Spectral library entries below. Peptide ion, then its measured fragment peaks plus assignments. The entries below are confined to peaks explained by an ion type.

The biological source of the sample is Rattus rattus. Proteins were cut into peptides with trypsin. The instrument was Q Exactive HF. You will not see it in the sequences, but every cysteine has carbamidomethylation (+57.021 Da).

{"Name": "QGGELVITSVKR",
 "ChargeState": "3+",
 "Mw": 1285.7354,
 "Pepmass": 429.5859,
 "msms": {"802.511": [106, "y7"], "703.444": [544, "y6"], "685.426": [72, "y6-H2O"], "590.361": [999, "y5"], "566.292": [231, "b6-H2O"], "489.314": [429, "y4"], "485.233": [79, "b5"], "471.302": [121, "y4-H2O"], "467.226": [323, "b5-H2O"], "402.284": [99, "y3"], "401.760": [105, "y7 2+"], "357.176": [60, "internal GGEL"], "355.124": [185, "b4-NH3"], "354.141": [270, "b4-H2O"], "352.225": [73, "y6 2+"], "303.212": [145, "y2"], "300.155": [81, "internal GEL"], "295.685": [192, "y5 2+"], "286.185": [120, "y2-NH3"], "244.091": [92, "internal GGE"], "186.088": [56, "b2"], "175.119": [531, "y1"], "169.061": [184, "b2-NH3"], "158.092": [81, "a2"], "112.087": [61, "imm R-NH3"], "102.055": [295, "imm E"], "101.071": [251, "a1"]}}
Chance of being right: 99%

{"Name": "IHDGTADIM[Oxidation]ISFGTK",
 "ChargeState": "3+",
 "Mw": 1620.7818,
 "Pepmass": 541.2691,
 "msms": {"823.399": [386, "b8"], "710.313": [954, "b7"], "652.367": [525, "y6"], "539.286": [778, "y5"], "452.251": [288, "y4"], "305.183": [406, "y3"], "251.150": [764, "b2"], "248.160": [223, "y2"], "147.112": [335, "y1"], "130.086": [273, "y1-NH3"], "129.102": [999, "y1-H2O"], "120.080": [522, "imm F"]}}
Chance of being right: 99%

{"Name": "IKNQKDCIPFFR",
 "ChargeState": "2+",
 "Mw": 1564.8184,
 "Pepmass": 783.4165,
 "msms": {"1324.650": [308, "y10"], "1307.624": [94, "y10-NH3"], "1210.611": [214, "y9"], "1193.569": [118, "y9-NH3"], "1082.544": [463, "y8"], "954.445": [821, "y7"], "839.422": [680, "y6"], "726.876": [213, "y11 2+"], "679.399": [105, "y5"], "662.834": [106, "y10 2+"], "597.297": [84, "y9-NH3 2+"], "566.309": [999, "y4"], "549.281": [286, "b9 2+"], "541.777": [79, "y8 2+"], "469.259": [63, "y3"], "392.199": [70, "internal PFF"], "356.231": [119, "b3"], "322.186": [127, "y2"], "305.158": [70, "y2-NH3"], "245.127": [139, "internal PF"], "243.109": [252, "internal NQ"], "242.186": [175, "b2"], "217.132": [65, "internal PF-CO"], "175.119": [418, "y1"], "158.091": [54, "y1-NH3"], "120.081": [68, "imm F"]}}
Chance of being right: 99%

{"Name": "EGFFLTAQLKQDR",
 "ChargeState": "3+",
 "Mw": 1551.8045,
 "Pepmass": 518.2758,
 "msms": {"959.543": [49, "y8"], "858.474": [54, "y7"], "787.440": [43, "y6"], "659.384": [92, "y5"], "546.303": [68, "y4"], "536.809": [35, "y9 2+"], "480.267": [45, "y8 2+"], "429.745": [50, "y7 2+"], "385.713": [35, "y6-NH3 2+"], "200.103": [39, "internal AQ"], "187.071": [34, "b2"], "175.120": [126, "y1"], "173.092": [33, "internal TA"], "155.081": [26, "internal TA-H2O"], "145.097": [55, "internal TA-CO"], "120.081": [999, "imm F"]}}
Chance of being right: 99%

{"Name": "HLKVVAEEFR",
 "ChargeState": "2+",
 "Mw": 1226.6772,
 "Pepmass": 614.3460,
 "msms": {"1090.618": [180, "y9"], "977.540": [701, "y8"], "849.446": [280, "y7"], "750.374": [258, "y6"], "322.187": [246, "y2"], "251.150": [692, "b2"], "223.155": [841, "a2"], "175.118": [146, "y1"], "120.081": [153, "imm F"], "110.072": [999, "imm H"], "86.097": [241, "imm L/I"]}}
Chance of being right: 99%